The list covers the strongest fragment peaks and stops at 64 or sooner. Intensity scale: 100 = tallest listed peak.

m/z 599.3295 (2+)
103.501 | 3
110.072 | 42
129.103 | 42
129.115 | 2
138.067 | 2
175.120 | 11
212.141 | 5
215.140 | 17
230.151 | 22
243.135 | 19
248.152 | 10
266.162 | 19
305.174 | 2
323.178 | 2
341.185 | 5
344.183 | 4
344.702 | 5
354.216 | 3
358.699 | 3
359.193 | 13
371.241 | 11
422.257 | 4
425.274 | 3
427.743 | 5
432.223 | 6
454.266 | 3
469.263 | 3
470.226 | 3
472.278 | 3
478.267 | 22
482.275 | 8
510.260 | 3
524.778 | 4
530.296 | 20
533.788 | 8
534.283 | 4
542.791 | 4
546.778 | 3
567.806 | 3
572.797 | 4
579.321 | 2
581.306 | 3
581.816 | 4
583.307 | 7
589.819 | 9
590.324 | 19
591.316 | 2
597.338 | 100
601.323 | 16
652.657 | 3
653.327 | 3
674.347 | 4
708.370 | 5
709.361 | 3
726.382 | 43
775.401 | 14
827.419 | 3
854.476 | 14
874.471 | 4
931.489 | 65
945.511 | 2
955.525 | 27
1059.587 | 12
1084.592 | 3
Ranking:
  LETKEPEPVR: 99%
Modifications: none | Molecular formula: C52H88N14O18 | Explained intensity: 56% | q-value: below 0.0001 | Protein: Methylmalonyl-CoA mutase C-terminal domain protein (DEACI_1923, A0A8S0W7Y1) | Residues: 131-140 | Protein's organism: Acididesulfobacillus acetoxydans | Neutral mass: 1196.644 Da | Residues the ladder does not order: P6-E7, P8-V9
Ion assignments:
129.115 Imm-R
175.120 y1+
212.141 int. TK-H2O
215.140 a2+
230.151 int. TK
243.135 b2+
341.185 int. ETK-H2O
344.183 b3+
354.216 y3-NH3+
359.193 int. ETK
371.241 y3+
427.743 y7++
454.266 b4-H2O+
469.263 y8-H2O++
472.278 b4+
478.267 y8++
482.275 y4-H2O+
533.788 y9-H2O++
542.791 y9++
583.307 b5-H2O+
590.324 p-H2O++
597.338 y5+
601.323 b5+
708.370 y6-H2O+
709.361 y6-NH3+
726.382 y6+
827.419 b7+
854.476 y7+
955.525 y8+
Probably mixed in: HKGVTLEGREA, charge 2, m/z 598.82; its peaks: b2+ 266.162, y4+ 432.223, y6+ 674.347, y7+ 775.401, y8+ 874.471, y9+ 931.489, y10+ 1059.587

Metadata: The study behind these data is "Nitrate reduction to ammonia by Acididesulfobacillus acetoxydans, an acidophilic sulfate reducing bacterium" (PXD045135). Sample origin: Acididesulfobacillus acetoxydans. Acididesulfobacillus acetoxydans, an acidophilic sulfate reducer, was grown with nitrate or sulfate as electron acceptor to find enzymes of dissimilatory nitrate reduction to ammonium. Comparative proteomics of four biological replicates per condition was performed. Conditions of this sample: strain: DSM 29876; material: cells; medium: anoxic basal medium with glycerol and yeast extract; time: mid-exponential phase; treatment: sulfate as electron acceptor (20 mM sulfate). The peptides come from proteins digested with trypsin. Instrument: Orbitrap Exploris 480 (fragmentation by HCD).